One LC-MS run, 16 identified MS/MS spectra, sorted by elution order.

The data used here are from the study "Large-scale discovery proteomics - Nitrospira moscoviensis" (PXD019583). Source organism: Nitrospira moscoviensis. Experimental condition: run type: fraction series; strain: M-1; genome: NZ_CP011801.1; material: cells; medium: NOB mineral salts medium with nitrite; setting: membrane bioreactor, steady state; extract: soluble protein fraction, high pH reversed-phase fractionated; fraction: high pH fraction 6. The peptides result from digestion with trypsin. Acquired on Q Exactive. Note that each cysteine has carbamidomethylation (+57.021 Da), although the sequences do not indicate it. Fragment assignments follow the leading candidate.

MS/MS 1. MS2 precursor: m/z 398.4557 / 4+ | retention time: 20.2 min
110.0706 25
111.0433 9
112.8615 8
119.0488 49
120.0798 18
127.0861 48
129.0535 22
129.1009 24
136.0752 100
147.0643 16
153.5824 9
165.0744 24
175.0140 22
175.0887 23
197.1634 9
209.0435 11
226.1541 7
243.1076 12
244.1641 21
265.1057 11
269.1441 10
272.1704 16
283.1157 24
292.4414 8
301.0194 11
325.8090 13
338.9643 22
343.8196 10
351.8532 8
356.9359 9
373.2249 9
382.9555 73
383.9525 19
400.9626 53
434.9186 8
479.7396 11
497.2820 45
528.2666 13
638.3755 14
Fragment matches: [(244.1641, "y(2) +PK"), (479.7396, "y(7)^2"), (528.2666, "y(8)^2 +P"), (373.2249, "b(3) +KML"), (129.1009, "y(1)-H2O"), (226.1541, "y(2)-H2O"), (110.0706, "immonium H"), (136.0752, "immonium Y")]
ID: KMLYPYEERHPK
Conf.: 90%
Backbone bonds with an ion: 4 of 11

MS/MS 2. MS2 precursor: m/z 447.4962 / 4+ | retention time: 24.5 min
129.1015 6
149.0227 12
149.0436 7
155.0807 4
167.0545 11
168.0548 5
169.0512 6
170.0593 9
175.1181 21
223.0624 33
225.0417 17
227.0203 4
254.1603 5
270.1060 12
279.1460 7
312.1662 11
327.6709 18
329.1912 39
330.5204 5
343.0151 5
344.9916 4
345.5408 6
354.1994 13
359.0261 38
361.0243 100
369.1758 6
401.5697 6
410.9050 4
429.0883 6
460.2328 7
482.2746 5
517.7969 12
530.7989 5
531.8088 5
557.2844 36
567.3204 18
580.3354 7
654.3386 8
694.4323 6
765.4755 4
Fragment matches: [(175.1181, "y(1) +R"), (329.1912, "y(3) +PG"), (460.2328, "y(4) +M"), (557.2844, "y(5) +P"), (279.1460, "y(5)^2"), (654.3386, "y(6) +P"), (327.6709, "y(6)^2"), (254.1603, "b(2) +RP"), (694.4323, "b(6)"), (482.2746, "b(9)^2 +PGD"), (531.8088, "b(10)^2 +V"), (567.3204, "b(11)^2 +A"), (410.9050, "b(12)^3 +P"), (312.1662, "y(3)-NH3"), (270.1060, "int. PGD"), (369.1758, "int. PGDV")]
ID: RPKPSKPGDVAPPMPGR
Conf.: 99%
Backbone bonds with an ion: 9 of 16

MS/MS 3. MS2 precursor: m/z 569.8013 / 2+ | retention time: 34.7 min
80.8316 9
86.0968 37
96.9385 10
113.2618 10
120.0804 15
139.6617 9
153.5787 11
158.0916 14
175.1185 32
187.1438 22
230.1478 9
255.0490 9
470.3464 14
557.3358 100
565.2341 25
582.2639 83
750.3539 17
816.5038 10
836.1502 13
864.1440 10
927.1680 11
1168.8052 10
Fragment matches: [(175.1185, "y(1) +R"), (557.3358, "y(5)"), (582.2639, "b(4)"), (750.3539, "b(6) +PA"), (158.0916, "y(1)-NH3"), (565.2341, "b(4)-NH3"), (86.0968, "immonium L/I"), (120.0804, "immonium F")]
ID: RFYDPALTR
Conf.: 90%
Backbone bonds with an ion: 3 of 8

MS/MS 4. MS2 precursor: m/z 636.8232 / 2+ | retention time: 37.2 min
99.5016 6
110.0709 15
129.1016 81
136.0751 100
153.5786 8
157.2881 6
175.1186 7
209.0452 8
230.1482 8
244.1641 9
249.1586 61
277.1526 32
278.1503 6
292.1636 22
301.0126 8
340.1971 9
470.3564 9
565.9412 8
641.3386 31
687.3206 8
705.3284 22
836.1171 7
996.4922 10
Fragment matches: [(705.3284, "y(5)"), (996.4922, "y(7) +YK"), (277.1526, "b(2) +YL"), (129.1016, "y(1)-H2O"), (230.1482, "y(2)-CH4SO"), (641.3386, "y(5)-CH4SO"), (249.1586, "a(2)"), (292.1636, "int. YK"), (136.0751, "immonium Y")]
ID: YLYKPWQM[+15.9949]K
Conf.: 90%
Backbone bonds with an ion: 2 of 8

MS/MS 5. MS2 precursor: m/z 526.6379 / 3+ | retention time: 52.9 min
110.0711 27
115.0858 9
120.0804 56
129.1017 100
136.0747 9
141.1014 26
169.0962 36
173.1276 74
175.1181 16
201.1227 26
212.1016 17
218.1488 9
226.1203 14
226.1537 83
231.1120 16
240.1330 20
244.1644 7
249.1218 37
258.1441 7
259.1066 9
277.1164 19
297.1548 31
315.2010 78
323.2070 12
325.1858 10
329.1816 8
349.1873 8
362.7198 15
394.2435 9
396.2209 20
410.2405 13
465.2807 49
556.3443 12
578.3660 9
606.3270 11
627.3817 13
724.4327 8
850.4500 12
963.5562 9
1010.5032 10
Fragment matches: [(218.1488, "y(2) +KA"), (315.2010, "y(3) +P"), (556.3443, "y(6) +GAI"), (627.3817, "y(7) +A"), (724.4327, "y(8) +P"), (362.7198, "y(8)^2"), (963.5562, "y(11) +PAA"), (277.1164, "b(2) +EF"), (201.1227, "y(2)-NH3"), (259.1066, "b(2)-H2O"), (249.1218, "a(2)"), (240.1330, "int. PAA"), (297.1548, "int. APAG"), (323.2070, "int. PKP"), (394.2435, "int. PKPA"), (410.2405, "int. PAGAI"), (465.2807, "int. PKPAA"), (120.0804, "immonium F")]
ID: EFLPKPAAPAGAIPKA
Conf.: 90%
Backbone bonds with an ion: 7 of 15

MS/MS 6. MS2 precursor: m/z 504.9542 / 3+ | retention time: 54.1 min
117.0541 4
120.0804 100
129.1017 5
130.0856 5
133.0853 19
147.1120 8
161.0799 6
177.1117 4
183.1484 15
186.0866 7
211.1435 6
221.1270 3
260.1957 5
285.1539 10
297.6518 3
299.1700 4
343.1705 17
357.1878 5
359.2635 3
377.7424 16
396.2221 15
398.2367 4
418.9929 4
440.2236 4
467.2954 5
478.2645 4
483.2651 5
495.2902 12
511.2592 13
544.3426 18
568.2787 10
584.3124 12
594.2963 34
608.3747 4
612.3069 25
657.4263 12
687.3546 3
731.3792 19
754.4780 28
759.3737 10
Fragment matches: [(147.1120, "y(1) +K"), (260.1957, "y(2) +I"), (359.2635, "y(3) +V"), (544.3426, "y(5) +GQ"), (657.4263, "y(6) +L"), (754.4780, "y(7) +P"), (377.7424, "y(7)^2"), (343.1705, "b(3) +RGE"), (440.2236, "b(4) +P"), (511.2592, "b(5) +A"), (612.3069, "b(6) +T"), (759.3737, "b(7) +F"), (129.1017, "y(1)-H2O"), (130.0856, "y(1)-NH3"), (594.2963, "b(6)-H2O"), (297.6518, "b(6)-H2O^2"), (483.2651, "a(5)"), (584.3124, "a(6)"), (731.3792, "a(7)"), (183.1484, "int. PL-CO"), (186.0866, "int. GQ"), (211.1435, "int. PL"), (285.1539, "int. GQV"), (299.1700, "int. LGQ"), (396.2221, "int. PLGQ"), (398.2367, "int. LGQV"), (495.2902, "int. PLGQV"), (608.3747, "int. PLGQVI"), (120.0804, "immonium F")]
ID: RGEPATFPLGQVIK
Conf.: 99%
Backbone bonds with an ion: 10 of 13

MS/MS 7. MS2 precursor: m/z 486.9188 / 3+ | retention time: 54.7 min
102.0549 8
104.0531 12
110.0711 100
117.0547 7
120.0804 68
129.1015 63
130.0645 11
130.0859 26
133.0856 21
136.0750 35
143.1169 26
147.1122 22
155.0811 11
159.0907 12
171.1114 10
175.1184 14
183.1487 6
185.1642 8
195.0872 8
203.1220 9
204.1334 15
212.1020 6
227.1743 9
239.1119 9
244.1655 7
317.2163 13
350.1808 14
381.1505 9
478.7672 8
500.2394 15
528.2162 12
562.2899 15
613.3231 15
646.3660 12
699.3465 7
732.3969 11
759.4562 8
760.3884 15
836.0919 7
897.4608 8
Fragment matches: [(147.1122, "y(1) +K"), (562.2899, "y(5)"), (699.3465, "y(6) +H"), (350.1808, "y(6)^2"), (500.2394, "b(4)"), (613.3231, "b(5) +L"), (760.3884, "b(6) +F"), (129.1015, "y(1)-H2O"), (130.0859, "y(1)-NH3"), (732.3969, "a(6)"), (155.0811, "int. GP"), (195.0872, "int. HG"), (212.1020, "int. PN"), (110.0711, "immonium H"), (120.0804, "immonium F")]
ID: DRLDLFHGPNFK
Conf.: 90%
Backbone bonds with an ion: 5 of 11

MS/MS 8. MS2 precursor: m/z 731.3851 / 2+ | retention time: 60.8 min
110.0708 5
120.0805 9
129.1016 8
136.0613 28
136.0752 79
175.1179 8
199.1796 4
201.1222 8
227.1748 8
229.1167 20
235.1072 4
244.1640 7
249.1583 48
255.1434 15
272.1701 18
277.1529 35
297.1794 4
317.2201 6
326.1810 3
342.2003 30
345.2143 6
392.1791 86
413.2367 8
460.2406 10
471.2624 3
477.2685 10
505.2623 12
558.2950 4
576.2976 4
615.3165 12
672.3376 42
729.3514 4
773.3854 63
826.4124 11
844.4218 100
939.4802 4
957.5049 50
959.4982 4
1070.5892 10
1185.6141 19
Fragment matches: [(175.1179, "y(1) +R"), (272.1701, "y(2) +P"), (471.2624, "y(4) +QA"), (558.2950, "y(5) +S"), (615.3165, "y(6) +G"), (672.3376, "y(7) +G"), (773.3854, "y(8) +T"), (844.4218, "y(9) +A"), (957.5049, "y(10) +L"), (1070.5892, "y(11) +L"), (1185.6141, "y(12) +D"), (277.1529, "b(2) +YL"), (392.1791, "b(3) +D"), (505.2623, "b(4) +L"), (255.1434, "y(2)-NH3"), (326.1810, "y(3)-NH3"), (826.4124, "y(9)-H2O"), (249.1583, "a(2)"), (477.2685, "a(4)"), (199.1796, "int. LL-CO"), (201.1222, "int. LD-CO"), (227.1748, "int. LL"), (229.1167, "int. LD"), (342.2003, "int. LDL"), (413.2367, "int. DLLA"), (136.0752, "immonium Y")]
ID: YLDLLATGGSQAPR
Conf.: 99%
Backbone bonds with an ion: 11 of 13

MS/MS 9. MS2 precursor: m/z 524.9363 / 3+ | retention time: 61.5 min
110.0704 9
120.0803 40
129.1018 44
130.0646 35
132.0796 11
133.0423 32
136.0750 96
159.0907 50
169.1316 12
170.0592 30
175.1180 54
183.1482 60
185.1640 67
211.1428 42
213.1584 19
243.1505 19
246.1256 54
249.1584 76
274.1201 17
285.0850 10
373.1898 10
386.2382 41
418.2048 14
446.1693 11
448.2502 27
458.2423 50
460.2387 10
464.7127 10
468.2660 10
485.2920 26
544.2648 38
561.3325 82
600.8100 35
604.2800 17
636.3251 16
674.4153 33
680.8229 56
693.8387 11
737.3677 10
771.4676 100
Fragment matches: [(175.1180, "y(1) +R"), (485.2920, "y(4) +PGR"), (243.1505, "y(4)^2"), (458.2423, "y(8)^2"), (544.2648, "y(10)^2 +GD"), (600.8100, "y(11)^2 +I"), (680.8229, "y(12)^2 +C"), (737.3677, "y(13)^2 +L"), (213.1584, "b(2) +VL"), (373.1898, "b(3) +C"), (468.2660, "b(4)-H2O"), (185.1640, "a(2)"), (446.1693, "int. CIGD"), (133.0423, "immonium C(cam)")]
ID: VLCIGDIMGEPGRR
Conf.: 99%
Backbone bonds with an ion: 7 of 13

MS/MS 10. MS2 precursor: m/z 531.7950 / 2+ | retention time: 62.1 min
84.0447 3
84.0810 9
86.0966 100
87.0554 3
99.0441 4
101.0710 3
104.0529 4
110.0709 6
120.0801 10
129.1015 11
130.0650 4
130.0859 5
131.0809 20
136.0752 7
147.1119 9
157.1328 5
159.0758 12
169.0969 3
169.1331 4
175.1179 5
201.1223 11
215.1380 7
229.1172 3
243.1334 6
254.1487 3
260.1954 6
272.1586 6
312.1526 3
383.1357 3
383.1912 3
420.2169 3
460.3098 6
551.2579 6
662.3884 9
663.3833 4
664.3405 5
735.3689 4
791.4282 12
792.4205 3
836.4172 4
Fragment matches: [(147.1119, "y(1) +K"), (260.1954, "y(2) +L"), (460.3098, "y(4) +SL"), (662.3884, "y(6) +MA"), (791.4282, "y(7) +E"), (159.0758, "b(2) +SA"), (272.1586, "b(3) +I"), (129.1015, "y(1)-H2O"), (130.0859, "y(1)-NH3"), (254.1487, "b(3)-H2O"), (383.1912, "b(4)-H2O"), (131.0809, "a(2)"), (201.1223, "int. SL"), (215.1380, "int. IE-CO"), (243.1334, "int. IE"), (84.0447, "immonium E-H2O"), (84.0810, "immonium K-NH3"), (86.0966, "immonium L/I"), (104.0529, "immonium M")]
ID: SAIEMASLLK
Conf.: 99%
Backbone bonds with an ion: 6 of 9

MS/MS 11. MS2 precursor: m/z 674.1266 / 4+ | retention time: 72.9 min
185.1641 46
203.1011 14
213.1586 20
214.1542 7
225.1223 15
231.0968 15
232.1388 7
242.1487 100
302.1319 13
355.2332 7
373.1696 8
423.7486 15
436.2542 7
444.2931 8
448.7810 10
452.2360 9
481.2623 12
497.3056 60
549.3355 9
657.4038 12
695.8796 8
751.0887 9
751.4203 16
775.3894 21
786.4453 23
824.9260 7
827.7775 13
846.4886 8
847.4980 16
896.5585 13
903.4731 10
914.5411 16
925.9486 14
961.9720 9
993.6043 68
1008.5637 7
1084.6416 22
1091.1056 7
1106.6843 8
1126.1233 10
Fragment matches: [(232.1388, "y(2) +GR"), (444.2931, "y(4) +IV"), (657.4038, "y(6) +NV"), (786.4453, "y(7) +E"), (914.5411, "y(8) +K"), (1084.6416, "y(10) +GL"), (1126.1233, "y(21)^2"), (751.0887, "y(21)^3"), (827.7775, "y(23)^3 +TE"), (213.1586, "b(2) +VL"), (824.9260, "b(16)-H2O^2"), (185.1641, "a(2)"), (302.1319, "int. TEA"), (373.1696, "int. TEAA"), (751.4203, "y(21)^3 iso1")]
ID: VLTEAAINGREDNLLGLKENVIVGR
Conf.: 90%
Backbone bonds with an ion: 8 of 24
Looks chimeric with: LQIPPQLIAQVK [z=2] - b(2) 242.1487, b(3) 355.2332, b(5) 549.3355, y(8) 896.5585, y(9) 993.6043, y(10) 1106.6843

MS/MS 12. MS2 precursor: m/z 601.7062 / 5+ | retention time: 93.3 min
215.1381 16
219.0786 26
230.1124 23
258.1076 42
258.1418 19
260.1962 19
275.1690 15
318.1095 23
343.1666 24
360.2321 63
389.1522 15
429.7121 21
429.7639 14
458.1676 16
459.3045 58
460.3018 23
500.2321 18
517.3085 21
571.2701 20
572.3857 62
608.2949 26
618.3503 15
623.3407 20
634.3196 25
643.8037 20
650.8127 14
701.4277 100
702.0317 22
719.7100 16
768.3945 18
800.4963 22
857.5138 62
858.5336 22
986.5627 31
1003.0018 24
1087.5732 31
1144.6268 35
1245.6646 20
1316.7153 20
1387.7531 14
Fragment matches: [(360.2321, "y(3) +GKR"), (459.3045, "y(4) +V"), (572.3857, "y(5) +L"), (701.4277, "y(6) +E"), (800.4963, "y(7) +V"), (857.5138, "y(8) +G"), (986.5627, "y(9) +E"), (1144.6268, "y(11) +GT"), (1245.6646, "y(12) +T"), (623.3407, "y(12)^2"), (1316.7153, "y(13) +A"), (1387.7531, "y(14) +A"), (1087.5732, "y(22)^2"), (768.3945, "y(23)^3 +E"), (219.0786, "int. SM"), (230.1124, "int. ATG"), (258.1076, "int. ADA"), (318.1095, "int. MAD")]
ID: LSMADALEAVGHDVHAAATGTEGVELVGKR
Conf.: 90%
Backbone bonds with an ion: 13 of 29

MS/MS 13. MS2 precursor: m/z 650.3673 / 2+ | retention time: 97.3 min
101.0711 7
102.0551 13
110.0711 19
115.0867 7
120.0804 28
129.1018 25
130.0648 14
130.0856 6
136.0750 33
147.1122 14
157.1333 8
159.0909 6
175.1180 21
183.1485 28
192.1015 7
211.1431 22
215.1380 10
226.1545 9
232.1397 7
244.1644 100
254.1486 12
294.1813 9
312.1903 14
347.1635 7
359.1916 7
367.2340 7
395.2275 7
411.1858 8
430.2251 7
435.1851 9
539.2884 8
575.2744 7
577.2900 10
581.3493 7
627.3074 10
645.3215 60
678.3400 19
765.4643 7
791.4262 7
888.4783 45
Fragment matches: [(147.1122, "y(1) +K"), (244.1644, "y(2) +P"), (359.1916, "y(3) +D"), (430.2251, "y(4) +A"), (577.2900, "y(5) +F"), (678.3400, "y(6) +T"), (791.4262, "y(7) +L"), (888.4783, "y(8) +P"), (129.1018, "y(1)-H2O"), (130.0856, "y(1)-NH3"), (226.1545, "y(2)-H2O"), (395.2275, "b(4)-NH3"), (101.0711, "a(1)"), (294.1813, "int. PLT-H2O"), (312.1903, "int. PLT"), (435.1851, "int. TFAD"), (645.3215, "int. PLTFAD"), (120.0804, "immonium F")]
ID: QGILPLTFADPK
Conf.: 99%
Backbone bonds with an ion: 8 of 11

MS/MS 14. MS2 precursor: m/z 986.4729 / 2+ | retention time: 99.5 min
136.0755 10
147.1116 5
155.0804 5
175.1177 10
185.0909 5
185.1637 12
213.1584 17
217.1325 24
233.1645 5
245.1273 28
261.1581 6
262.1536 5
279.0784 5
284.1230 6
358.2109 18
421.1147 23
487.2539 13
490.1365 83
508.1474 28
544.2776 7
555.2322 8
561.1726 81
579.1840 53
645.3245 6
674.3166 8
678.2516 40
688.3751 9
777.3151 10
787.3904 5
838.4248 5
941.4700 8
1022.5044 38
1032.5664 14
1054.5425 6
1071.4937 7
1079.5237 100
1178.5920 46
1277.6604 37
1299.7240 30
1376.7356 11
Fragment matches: [(175.1177, "y(1) +R"), (555.2322, "y(4) +GCY"), (838.4248, "y(7) +GLL"), (1022.5044, "y(9) +PS"), (1079.5237, "y(10) +G"), (1178.5920, "y(11) +V"), (1277.6604, "y(12) +V"), (1376.7356, "y(13) +V"), (421.1147, "b(3)-NH3"), (508.1474, "b(4)-NH3"), (579.1840, "b(5)-NH3"), (678.2516, "b(6)-NH3"), (777.3151, "b(7)-NH3"), (155.0804, "int. GP"), (185.0909, "int. PS"), (136.0755, "immonium Y")]
ID: CYNSAVVVGPSGLLGCYR
Conf.: 90%
Backbone bonds with an ion: 8 of 17
Looks chimeric with: GEPFLEPGLPESFNVLVK [z=2] - y(1) 147.1116, b(3) 284.1230, b(5) 544.2776, y(9) 1032.5664, y(12) 1299.7240

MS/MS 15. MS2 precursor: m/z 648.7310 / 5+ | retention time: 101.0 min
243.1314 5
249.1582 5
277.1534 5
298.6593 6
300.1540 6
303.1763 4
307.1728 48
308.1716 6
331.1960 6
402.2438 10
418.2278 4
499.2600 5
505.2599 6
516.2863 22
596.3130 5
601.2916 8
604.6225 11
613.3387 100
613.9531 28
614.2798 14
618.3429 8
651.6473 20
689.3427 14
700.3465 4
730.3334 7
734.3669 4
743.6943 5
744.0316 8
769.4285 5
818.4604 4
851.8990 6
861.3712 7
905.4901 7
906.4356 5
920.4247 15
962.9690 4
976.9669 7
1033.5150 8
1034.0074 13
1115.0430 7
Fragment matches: [(303.1763, "y(2) +QR"), (402.2438, "y(3) +V"), (516.2863, "y(4) +N"), (613.3387, "y(5) +P"), (307.1728, "y(5)^2"), (769.4285, "y(7) +GV"), (601.2916, "b(5)"), (730.3334, "b(6) +E"), (861.3712, "b(7) +M"), (851.8990, "b(15)^2"), (920.4247, "b(16)^2 +H"), (613.9531, "b(16)^3"), (976.9669, "b(17)^2 +I"), (651.6473, "b(17)^3"), (1033.5150, "b(18)^2 +L"), (689.3427, "b(18)^3"), (1115.0430, "b(19)^2 +Y"), (743.6943, "b(19)^3"), (499.2600, "y(4)-NH3"), (596.3130, "y(5)-NH3"), (298.6593, "y(5)-NH3^2"), (243.1314, "int. EL"), (249.1582, "int. LY-CO"), (277.1534, "int. LY"), (300.1540, "int. LEG"), (308.1716, "int. IGH"), (744.0316, "b(19)^3 iso1"), (1034.0074, "b(18)^2 iso1")]
ID: ERSIDEMKDADELIGHILYLEGVPNVQR
Conf.: 90%
Backbone bonds with an ion: 13 of 27

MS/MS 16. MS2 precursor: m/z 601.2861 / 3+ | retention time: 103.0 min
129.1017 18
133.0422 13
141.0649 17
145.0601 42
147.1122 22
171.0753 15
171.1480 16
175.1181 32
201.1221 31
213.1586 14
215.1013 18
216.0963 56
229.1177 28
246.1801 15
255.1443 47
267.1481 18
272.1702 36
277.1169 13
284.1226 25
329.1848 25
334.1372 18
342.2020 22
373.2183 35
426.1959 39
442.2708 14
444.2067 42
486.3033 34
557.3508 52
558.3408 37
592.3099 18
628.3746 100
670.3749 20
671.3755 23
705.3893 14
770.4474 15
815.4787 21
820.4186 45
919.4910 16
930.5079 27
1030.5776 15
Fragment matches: [(147.1122, "y(1) +K"), (246.1801, "y(2) +V"), (592.3099, "y(5) +NTM"), (705.3893, "y(6) +L"), (820.4186, "y(7) +D"), (919.4910, "y(8) +V"), (334.1372, "b(3) +ADF"), (129.1017, "y(1)-H2O"), (133.0422, "immonium C(cam)")]
ID: ADFFECLVDLNTMVK
Conf.: 90%
Backbone bonds with an ion: 7 of 14